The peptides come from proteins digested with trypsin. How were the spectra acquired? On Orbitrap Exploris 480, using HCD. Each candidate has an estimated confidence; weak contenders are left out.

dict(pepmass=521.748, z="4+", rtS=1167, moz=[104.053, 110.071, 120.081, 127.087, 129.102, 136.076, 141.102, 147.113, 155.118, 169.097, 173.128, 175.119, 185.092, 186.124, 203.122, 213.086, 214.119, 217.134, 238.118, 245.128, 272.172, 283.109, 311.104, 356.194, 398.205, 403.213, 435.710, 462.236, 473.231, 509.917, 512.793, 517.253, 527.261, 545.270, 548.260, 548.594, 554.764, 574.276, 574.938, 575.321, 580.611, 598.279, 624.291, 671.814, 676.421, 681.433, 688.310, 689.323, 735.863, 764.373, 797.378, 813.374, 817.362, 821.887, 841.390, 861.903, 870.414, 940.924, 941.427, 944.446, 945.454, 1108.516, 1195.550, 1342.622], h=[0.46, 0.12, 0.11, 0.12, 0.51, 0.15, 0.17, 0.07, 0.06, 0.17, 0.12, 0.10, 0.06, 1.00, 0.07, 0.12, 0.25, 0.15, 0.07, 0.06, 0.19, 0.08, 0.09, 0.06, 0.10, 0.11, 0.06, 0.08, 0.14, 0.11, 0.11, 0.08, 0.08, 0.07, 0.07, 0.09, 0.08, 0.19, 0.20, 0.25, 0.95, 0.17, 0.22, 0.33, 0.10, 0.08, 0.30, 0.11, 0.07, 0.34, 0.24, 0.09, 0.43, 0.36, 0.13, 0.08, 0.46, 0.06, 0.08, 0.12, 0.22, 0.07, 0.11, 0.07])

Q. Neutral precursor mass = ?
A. Taking the proton mass 1.00728 off the m/z and then multiplying by 4 gives 2082.963 Da.

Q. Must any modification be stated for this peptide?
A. Nope.

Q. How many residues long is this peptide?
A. Peptide length = 18 residues.

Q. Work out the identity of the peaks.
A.
ion	m/z
y1	175.119
y2	272.172
y3	403.213
y4	517.253
y5	574.276
y7	817.362
y8	945.454
y8²⁺	473.231
y9	1108.516
y9²⁺	554.764
y10	1195.550
y10²⁺	598.279
y11	1342.622
y11²⁺	671.814
y12²⁺	735.863
y13²⁺	764.373
y13³⁺	509.917
y14²⁺	821.887
y14³⁺	548.260
y15²⁺	870.414
y15³⁺	580.611
y15⁴⁺	435.710
y16³⁺	624.291
b2	214.119
b15²⁺	841.390
y14-NH3²⁺	813.374
y15-NH3²⁺	861.903
a2	186.124
internal PD-CO	185.092
internal PD	213.086
internal PDGK	398.205
internal PDGKF	545.270
imm. M	104.053
imm. F	120.081
imm. Y	136.076
y14³⁺ iso1	548.594

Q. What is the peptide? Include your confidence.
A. NVMPDGKFSYKENGNMPR [firm, 99%]